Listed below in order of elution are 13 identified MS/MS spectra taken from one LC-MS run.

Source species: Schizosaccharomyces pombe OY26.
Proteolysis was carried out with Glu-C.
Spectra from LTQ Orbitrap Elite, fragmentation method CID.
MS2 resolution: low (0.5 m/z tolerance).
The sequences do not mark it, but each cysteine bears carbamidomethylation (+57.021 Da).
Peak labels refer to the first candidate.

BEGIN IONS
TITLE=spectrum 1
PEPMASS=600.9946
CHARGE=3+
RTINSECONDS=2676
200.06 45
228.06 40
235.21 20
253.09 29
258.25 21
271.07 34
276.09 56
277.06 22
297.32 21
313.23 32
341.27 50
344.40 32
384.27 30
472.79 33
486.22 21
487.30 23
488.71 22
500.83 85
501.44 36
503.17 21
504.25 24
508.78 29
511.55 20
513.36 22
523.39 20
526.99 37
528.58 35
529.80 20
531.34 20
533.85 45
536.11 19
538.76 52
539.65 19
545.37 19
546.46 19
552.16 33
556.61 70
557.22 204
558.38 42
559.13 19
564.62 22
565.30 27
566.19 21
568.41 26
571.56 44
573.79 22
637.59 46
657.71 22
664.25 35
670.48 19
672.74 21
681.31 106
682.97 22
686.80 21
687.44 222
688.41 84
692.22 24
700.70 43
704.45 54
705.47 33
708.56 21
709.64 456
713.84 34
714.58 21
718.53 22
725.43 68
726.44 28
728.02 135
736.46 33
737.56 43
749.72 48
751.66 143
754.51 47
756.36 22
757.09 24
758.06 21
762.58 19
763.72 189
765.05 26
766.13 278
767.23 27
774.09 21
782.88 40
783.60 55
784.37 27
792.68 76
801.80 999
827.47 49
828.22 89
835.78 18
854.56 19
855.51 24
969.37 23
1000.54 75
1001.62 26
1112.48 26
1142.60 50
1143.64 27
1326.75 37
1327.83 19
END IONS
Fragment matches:
276.09,y2+
704.45,y6+
1000.54,y9+
500.83,y9++
565.30,y10++
681.31,y13++
709.64,y14++
766.13,y15++
801.80,y16++
200.06,b2+
271.07,b3+
384.27,b4+
763.72,b16++
687.44,y6-NH3+
557.22,a7+ or y10-NH3++
688.41,y6-NH3+ iso1
1001.62,y9+ iso1
Interpretation: AKAIGSGSEPAKSELVKE (99%)
Elemental formula: C77H133N21O28
Calculated monoisotopic mass: 1799.9629 Da
Precursor error: -0.5 ppm
Cleavages seen: 8 of 17

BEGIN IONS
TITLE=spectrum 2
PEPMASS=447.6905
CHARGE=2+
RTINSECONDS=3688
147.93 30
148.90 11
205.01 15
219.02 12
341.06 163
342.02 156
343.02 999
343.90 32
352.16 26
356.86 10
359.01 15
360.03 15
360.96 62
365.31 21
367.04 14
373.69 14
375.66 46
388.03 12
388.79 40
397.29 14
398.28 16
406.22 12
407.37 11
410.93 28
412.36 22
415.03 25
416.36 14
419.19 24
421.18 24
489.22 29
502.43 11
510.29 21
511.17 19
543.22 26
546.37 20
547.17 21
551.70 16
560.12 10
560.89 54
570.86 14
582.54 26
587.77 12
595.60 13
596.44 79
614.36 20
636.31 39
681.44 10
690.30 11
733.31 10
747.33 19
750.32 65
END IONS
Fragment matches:
147.93,y1+
352.16,y3+
489.22,y4+
636.31,y5+
750.32,y6+
375.66,y6++
419.19,y7++
543.22,b5+
Interpretation: GSNFHFGE (90%)
Elemental formula: C40H51N11O13
Calculated monoisotopic mass: 893.3668 Da
Precursor error: -0.4 ppm
Cleavages seen: 6 of 7

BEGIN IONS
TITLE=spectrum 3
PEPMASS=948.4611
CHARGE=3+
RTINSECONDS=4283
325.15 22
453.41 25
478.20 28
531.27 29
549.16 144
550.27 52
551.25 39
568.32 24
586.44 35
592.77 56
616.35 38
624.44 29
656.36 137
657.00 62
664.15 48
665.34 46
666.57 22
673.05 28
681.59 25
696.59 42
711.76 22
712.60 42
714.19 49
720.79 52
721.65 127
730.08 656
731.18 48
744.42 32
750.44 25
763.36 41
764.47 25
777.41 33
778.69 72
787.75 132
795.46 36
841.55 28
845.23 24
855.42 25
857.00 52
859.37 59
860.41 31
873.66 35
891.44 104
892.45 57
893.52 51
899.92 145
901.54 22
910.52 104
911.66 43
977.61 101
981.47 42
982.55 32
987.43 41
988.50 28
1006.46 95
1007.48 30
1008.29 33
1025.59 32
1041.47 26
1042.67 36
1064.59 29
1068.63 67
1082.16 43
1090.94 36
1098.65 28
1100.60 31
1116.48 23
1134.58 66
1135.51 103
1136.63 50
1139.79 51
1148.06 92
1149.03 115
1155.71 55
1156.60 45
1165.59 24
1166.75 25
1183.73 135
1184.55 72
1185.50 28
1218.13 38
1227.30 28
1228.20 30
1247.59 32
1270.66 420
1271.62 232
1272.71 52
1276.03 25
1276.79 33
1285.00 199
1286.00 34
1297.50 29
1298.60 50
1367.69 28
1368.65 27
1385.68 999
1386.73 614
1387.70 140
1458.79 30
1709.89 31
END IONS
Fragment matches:
478.20,y4+
549.16,y5+
763.36,y7+
891.44,y8+
1006.46,y9+
1134.58,y10+
1247.59,y11+
1458.79,y13+
730.08,y13++
901.54,y16++
1155.71,b10+
1270.66,b11+
1385.68,b12+
1709.89,b15+
855.42,b15++
1148.06,b20++
1183.73,b21++
1227.30,b22++
1285.00,b23++
531.27,y5-H2O+
910.52,b16-H2O++
550.27,y5+ iso1
764.47,y7+ iso1
1007.48,y9+ iso1
1156.60,b10+ iso1
1271.62,b11+ iso1
1386.73,b12+ iso1
Interpretation: SYAYSLRNSLDDPNLKDKVDASDKE (99%)
Elemental formula: C121H191N33O46
Calculated monoisotopic mass: 2842.3621 Da
Precursor error: -0.2 ppm
Cleavages seen: 13 of 24

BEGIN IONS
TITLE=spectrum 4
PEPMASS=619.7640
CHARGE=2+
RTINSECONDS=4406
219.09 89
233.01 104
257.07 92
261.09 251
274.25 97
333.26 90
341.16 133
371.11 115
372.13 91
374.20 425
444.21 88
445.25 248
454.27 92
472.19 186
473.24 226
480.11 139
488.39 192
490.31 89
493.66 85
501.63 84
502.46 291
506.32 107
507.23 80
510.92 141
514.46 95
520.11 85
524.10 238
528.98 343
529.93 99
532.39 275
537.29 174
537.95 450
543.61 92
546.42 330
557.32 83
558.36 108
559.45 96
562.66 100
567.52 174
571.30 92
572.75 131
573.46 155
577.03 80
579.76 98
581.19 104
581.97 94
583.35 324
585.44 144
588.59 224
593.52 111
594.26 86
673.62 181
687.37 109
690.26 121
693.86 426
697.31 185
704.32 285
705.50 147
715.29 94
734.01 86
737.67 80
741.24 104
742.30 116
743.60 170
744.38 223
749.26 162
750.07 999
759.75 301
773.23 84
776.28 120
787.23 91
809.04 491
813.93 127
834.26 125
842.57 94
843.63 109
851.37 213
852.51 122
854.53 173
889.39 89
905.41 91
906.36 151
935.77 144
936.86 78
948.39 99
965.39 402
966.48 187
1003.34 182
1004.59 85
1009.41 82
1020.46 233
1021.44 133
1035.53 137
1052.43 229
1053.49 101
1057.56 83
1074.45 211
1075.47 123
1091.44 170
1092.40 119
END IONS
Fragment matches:
219.09,y2+
333.26,y3+
704.32,y6+
851.37,y7+
965.39,y8+
1052.43,y9+
274.25,b2+
906.36,b7+
1020.46,b8+
1091.44,b9+
546.42,b9++
948.39,y8-NH3+
371.11,b3-NH3+
742.30,b6-NH3+
889.39,b7-NH3+
1074.45,b9-NH3+
705.50,y6+ iso1
852.51,y7+ iso1
966.48,y8+ iso1
1021.44,b8+ iso1
1053.49,y9+ iso1
1075.47,b9-NH3+ iso1
1092.40,b9+ iso1
Interpretation: WSNFSHFNAE (99%)
Elemental formula: C57H71N15O17
Calculated monoisotopic mass: 1237.5152 Da
Precursor error: -1.4 ppm
Cleavages seen: 7 of 9

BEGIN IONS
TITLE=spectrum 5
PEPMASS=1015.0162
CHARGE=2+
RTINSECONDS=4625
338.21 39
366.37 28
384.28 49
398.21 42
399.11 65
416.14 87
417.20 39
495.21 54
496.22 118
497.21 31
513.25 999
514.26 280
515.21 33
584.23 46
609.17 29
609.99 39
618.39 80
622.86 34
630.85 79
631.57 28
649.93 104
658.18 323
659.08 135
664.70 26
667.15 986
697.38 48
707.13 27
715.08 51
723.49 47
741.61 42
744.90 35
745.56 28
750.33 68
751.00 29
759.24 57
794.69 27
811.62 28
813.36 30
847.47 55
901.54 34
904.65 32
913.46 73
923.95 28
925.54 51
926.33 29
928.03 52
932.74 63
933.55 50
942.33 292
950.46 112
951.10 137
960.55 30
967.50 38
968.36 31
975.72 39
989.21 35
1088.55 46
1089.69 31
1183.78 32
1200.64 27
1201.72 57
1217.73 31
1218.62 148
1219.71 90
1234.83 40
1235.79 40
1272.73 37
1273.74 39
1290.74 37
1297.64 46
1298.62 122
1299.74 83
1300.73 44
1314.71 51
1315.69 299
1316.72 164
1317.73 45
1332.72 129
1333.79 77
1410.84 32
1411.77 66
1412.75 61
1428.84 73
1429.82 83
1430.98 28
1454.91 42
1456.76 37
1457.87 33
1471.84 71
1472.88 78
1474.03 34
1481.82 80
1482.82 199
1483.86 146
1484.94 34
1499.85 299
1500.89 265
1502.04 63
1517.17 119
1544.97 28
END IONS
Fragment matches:
416.14,y4+
513.25,y5+
584.23,y6+
697.38,y7+
1218.62,y11+
951.10,y16++
811.62,b6+
967.50,b7+
1217.73,b9+
1332.72,b10+
667.15,b10++
398.21,y4-H2O+
495.21,y5-H2O+
496.22,y5-NH3+
338.21,b3-H2O+
950.46,b7-NH3+
1314.71,b10-H2O+
1315.69,b10-NH3+
1428.84,b11-NH3+
1499.85,b12-NH3+
497.21,y5-NH3+ iso1
514.26,y5+ iso1
1219.71,y11+ iso1
1316.72,b10-NH3+ iso1
1333.79,b10+ iso1
1500.89,b12-NH3+ iso1
Interpretation: QVQIWRRSYDIAPPNGE (99%)
Elemental formula: C90H137N27O27
Calculated monoisotopic mass: 2028.0177 Da
Precursor error: +0.1 ppm
Cleavages seen: 8 of 16

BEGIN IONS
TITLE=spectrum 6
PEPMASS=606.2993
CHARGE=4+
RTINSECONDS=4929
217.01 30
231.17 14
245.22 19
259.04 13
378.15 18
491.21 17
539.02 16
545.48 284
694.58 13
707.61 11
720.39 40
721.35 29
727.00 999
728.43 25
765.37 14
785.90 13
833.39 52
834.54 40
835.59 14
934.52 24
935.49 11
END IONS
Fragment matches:
727.00,y19+++
217.01,a2+
Interpretation: MIPSDYSNKFYPVDGVVPKHE (90%)
Elemental formula: C111H164N26O33S
Calculated monoisotopic mass: 2421.1675 Da
Precursor error: +0.3 ppm
Cleavages seen: 1 of 20

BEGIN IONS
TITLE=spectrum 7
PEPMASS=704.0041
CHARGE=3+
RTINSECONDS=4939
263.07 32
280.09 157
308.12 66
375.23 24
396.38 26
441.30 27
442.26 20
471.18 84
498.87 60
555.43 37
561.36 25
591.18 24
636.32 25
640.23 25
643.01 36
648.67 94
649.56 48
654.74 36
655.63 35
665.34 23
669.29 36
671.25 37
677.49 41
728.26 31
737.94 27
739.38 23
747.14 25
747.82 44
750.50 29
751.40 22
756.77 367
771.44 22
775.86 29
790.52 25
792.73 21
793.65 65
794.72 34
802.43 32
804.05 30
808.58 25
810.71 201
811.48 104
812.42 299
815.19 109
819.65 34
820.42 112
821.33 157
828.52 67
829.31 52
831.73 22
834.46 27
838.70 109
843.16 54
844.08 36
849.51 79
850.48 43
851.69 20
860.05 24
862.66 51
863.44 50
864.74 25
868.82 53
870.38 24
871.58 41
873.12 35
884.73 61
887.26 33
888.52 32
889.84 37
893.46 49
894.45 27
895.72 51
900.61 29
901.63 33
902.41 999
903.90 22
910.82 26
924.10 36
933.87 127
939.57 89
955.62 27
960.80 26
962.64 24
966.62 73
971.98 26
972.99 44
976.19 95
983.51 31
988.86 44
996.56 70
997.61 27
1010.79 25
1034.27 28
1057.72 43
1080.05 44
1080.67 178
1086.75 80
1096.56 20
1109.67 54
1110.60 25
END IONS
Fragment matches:
375.23,y3+
561.36,y5+
811.48,y7+
939.57,y8+
996.56,y9+
1109.67,y10+
756.77,y14++
820.42,y15++
902.41,y16++
308.12,b2+
471.18,b3+
739.38,b6-H2O+
870.38,b7-H2O+
983.51,b8-H2O+
280.09,a2+
997.61,y9+ iso1
1110.60,y10+ iso1
Interpretation: CFYQGTMIIGKYSGEKVE (99%)
Elemental formula: C94H144N22O29S2
Calculated monoisotopic mass: 2108.9911 Da
Precursor error: -0.3 ppm
Cleavages seen: 9 of 17

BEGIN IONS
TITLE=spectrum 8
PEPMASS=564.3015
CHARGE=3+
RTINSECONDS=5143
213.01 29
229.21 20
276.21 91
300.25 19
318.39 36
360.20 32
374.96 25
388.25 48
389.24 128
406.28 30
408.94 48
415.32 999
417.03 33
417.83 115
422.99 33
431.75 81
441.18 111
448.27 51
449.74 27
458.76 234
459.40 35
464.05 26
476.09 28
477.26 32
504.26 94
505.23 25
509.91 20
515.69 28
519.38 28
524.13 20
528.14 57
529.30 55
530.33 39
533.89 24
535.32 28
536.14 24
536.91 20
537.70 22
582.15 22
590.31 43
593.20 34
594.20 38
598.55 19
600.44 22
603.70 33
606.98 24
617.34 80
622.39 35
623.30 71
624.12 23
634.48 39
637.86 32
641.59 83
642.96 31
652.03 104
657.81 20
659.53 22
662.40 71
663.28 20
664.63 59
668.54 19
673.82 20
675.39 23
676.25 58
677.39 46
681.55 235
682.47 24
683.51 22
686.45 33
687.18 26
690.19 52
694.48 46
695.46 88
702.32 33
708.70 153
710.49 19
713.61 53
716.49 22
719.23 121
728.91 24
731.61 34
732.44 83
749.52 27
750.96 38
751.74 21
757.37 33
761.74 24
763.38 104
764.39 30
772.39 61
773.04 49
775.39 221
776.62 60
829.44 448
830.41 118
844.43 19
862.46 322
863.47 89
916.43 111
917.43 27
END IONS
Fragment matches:
276.21,y2+
389.24,y3+
504.26,y4+
617.34,y5+
732.44,y6+
829.44,y7+
415.32,y7++
916.43,y8+
458.76,y8++
448.27,b4+
662.40,b6+
775.39,b7+
862.46,b8+
431.75,b8++
652.03,b12++
708.70,b13++
763.38,b14-H2O++
505.23,y4+ iso1
663.28,b6+ iso1
830.41,y7+ iso1
863.47,b8+ iso1
917.43,y8+ iso1
Interpretation: GKYVVDISPDIDIKE (99%)
Elemental formula: C76H123N17O26
Calculated monoisotopic mass: 1689.8825 Da
Precursor error: +0.1 ppm
Cleavages seen: 9 of 14

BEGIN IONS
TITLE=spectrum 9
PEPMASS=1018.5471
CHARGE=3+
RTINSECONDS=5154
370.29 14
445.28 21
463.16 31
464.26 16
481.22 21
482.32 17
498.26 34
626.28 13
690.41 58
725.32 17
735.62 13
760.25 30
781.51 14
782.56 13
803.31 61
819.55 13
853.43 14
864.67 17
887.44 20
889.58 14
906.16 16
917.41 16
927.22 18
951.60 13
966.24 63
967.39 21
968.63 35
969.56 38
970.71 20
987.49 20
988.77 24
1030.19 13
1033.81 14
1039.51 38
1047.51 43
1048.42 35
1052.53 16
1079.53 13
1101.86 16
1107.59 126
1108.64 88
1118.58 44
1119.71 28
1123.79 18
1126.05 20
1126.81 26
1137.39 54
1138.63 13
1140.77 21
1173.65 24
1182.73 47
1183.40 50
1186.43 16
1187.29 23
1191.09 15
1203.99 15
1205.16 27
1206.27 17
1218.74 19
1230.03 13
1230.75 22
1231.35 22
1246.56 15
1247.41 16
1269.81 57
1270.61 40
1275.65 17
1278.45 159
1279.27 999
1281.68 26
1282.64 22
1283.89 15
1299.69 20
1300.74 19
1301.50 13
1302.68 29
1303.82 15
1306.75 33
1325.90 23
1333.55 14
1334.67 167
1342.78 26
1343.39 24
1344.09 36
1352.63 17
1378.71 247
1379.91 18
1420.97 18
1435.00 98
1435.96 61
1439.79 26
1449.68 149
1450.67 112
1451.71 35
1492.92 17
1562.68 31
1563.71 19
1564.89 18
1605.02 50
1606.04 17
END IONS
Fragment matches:
463.16,y4+
690.41,y6+
1118.58,y11+
1281.68,y12+
1449.68,y14+
1562.68,y15+
966.24,y18++
1137.39,y22++
1278.45,y25++
1342.78,y26++
1435.00,y28++
498.26,b5+
1378.71,b14+
1605.02,b16+
968.63,b19++
1182.73,b24++
1334.67,y13-H2O+
481.22,b5-NH3+
1119.71,y11+ iso1
1282.64,y12+ iso1
1450.67,y14+ iso1
1563.71,y15+ iso1
1606.04,b16+ iso1
Interpretation: GKLAQPSVAVGDRVLLPAYGGSNIKVGEEE (99%)
Elemental formula: C134H221N37O44
Calculated monoisotopic mass: 3052.6193 Da
Precursor error: +0.1 ppm
Cleavages seen: 12 of 29

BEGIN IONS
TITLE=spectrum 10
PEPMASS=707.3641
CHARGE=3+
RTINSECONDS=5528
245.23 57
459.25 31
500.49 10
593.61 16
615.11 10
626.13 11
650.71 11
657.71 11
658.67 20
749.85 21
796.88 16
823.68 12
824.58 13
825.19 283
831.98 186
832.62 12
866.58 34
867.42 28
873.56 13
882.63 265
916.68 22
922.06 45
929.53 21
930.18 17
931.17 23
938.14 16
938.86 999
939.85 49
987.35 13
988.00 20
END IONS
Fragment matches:
245.23,y2+
459.25,y4+
825.19,y14++
882.63,y15++
749.85,b14++
929.53,b17-H2O++
938.86,y16++ or b17++
Interpretation: GSVLDPNEGIRFRGYTIPE (90%)
Elemental formula: C94H146N26O30
Calculated monoisotopic mass: 2119.0698 Da
Precursor error: +0.3 ppm
Cleavages seen: 5 of 18

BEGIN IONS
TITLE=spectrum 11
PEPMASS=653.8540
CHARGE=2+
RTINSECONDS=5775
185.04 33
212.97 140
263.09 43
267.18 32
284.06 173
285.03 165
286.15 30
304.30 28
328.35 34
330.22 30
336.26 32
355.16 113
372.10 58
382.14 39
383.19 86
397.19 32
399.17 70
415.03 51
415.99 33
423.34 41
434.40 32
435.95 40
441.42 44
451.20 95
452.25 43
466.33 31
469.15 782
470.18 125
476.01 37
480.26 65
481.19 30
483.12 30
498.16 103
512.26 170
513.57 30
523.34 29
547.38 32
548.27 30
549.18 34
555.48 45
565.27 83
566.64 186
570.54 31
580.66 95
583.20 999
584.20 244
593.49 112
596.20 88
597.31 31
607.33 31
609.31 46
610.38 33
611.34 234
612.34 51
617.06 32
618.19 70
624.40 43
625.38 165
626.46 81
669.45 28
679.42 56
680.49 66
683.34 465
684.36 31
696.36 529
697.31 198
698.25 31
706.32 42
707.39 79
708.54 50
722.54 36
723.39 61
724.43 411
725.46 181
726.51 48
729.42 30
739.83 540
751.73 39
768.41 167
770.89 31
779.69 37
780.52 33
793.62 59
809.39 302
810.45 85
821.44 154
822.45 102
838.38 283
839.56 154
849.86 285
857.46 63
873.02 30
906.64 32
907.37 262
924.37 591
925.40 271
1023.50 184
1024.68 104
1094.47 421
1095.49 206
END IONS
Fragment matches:
285.03,y2+
372.10,y3+
469.15,y4+
583.20,y5+
696.36,y6+
809.39,y7+
924.37,y8+
1023.50,y9+
512.26,y9++
1094.47,y10+
212.97,b2+
284.06,b3+
383.19,b4+
498.16,b5+
611.34,b6+
724.43,b7+
838.38,b8+
451.20,y4-H2O+
565.27,y5-H2O+
907.37,y8-NH3+
480.26,b5-H2O+
706.32,b7-H2O+
821.44,b8-NH3+
185.04,a2+
470.18,y4+ iso1
584.20,y5+ iso1
612.34,b6+ iso1
697.31,y6+ iso1
725.46,b7+ iso1
810.45,y7+ iso1
822.45,b8-NH3+ iso1
839.56,b8+ iso1
925.40,y8+ iso1
1024.68,y9+ iso1
1095.49,y10+ iso1
Interpretation: VLAVDLLNPSHE (99%)
Elemental formula: C58H95N15O19
Calculated monoisotopic mass: 1305.6929 Da
Precursor error: +0.4 ppm
Cleavages seen: 9 of 11

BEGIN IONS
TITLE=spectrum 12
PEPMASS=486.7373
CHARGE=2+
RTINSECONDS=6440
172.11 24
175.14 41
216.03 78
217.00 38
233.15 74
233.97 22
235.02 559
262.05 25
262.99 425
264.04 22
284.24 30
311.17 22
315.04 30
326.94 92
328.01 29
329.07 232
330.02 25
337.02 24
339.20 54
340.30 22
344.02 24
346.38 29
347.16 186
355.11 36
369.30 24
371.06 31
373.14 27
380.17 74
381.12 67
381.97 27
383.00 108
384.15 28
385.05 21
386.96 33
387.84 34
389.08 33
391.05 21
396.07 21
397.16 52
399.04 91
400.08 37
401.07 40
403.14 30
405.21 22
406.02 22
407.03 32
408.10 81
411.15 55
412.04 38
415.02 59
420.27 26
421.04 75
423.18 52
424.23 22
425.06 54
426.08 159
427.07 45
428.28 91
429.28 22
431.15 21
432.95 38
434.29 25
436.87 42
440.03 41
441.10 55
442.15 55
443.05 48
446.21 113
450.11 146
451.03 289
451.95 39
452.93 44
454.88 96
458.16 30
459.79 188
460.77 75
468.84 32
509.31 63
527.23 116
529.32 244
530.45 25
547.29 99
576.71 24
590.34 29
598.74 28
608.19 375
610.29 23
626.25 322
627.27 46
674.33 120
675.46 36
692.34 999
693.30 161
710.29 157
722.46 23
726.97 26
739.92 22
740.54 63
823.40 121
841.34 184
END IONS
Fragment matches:
233.15,y2+
347.16,y3+
446.21,y4+
547.29,y5+
710.29,y6+
262.99,b2+
426.08,b3+
527.23,b4+
626.25,b5+
841.34,b7+
329.07,y3-H2O+
428.28,y4-H2O+
529.32,y5-H2O+
692.34,y6-H2O+
408.10,b3-H2O+
608.19,b5-H2O+
823.40,b7-H2O+
235.02,a2+
427.07,b3+ iso1
530.45,y5-H2O+ iso1
627.27,b5+ iso1
Interpretation: DFYTVNTL (99%)
Elemental formula: C45H65N9O15
Calculated monoisotopic mass: 971.4600 Da
Precursor error: +0.0 ppm
Cleavages seen: 6 of 7

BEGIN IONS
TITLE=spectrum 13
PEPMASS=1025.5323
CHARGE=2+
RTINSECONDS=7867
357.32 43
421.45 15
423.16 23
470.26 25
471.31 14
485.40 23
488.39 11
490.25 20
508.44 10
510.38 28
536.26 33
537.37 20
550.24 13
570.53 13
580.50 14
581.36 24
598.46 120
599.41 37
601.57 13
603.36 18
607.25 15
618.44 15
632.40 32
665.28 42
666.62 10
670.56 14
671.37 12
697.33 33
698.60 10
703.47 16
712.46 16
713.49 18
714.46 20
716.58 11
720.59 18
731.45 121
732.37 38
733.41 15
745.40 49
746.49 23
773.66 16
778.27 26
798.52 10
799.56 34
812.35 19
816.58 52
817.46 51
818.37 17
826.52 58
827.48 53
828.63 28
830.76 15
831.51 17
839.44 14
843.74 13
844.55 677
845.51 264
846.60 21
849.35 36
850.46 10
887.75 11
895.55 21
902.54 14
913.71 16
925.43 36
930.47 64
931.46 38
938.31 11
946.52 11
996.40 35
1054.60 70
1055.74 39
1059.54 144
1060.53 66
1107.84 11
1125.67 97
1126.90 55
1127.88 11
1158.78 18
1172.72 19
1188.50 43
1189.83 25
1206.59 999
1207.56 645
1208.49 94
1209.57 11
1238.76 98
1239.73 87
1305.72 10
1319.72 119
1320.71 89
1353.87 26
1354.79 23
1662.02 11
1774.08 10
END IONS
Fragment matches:
697.33,y5+
812.35,y6+
925.43,y7+
996.40,y8+
1206.59,y10+
1319.72,y11+
490.25,b4+
731.45,b6+
844.55,b7+
1054.60,b9+
1125.67,b10+
1238.76,b11+
1353.87,b12+
1188.50,y10-H2O+
357.32,b3-H2O+
714.46,b6-NH3+
826.52,b7-H2O+
816.58,a7+
732.37,b6+ iso1
845.51,b7+ iso1
1055.74,b9+ iso1
1207.56,y10+ iso1
1239.73,b11+ iso1
1320.71,y11+ iso1
1354.79,b12+ iso1
Interpretation: VFKDQIIPLAIDCFLEE (99%)
Elemental formula: C95H148N20O28S
Calculated monoisotopic mass: 2049.0493 Da
Precursor error: +0.4 ppm
Cleavages seen: 7 of 16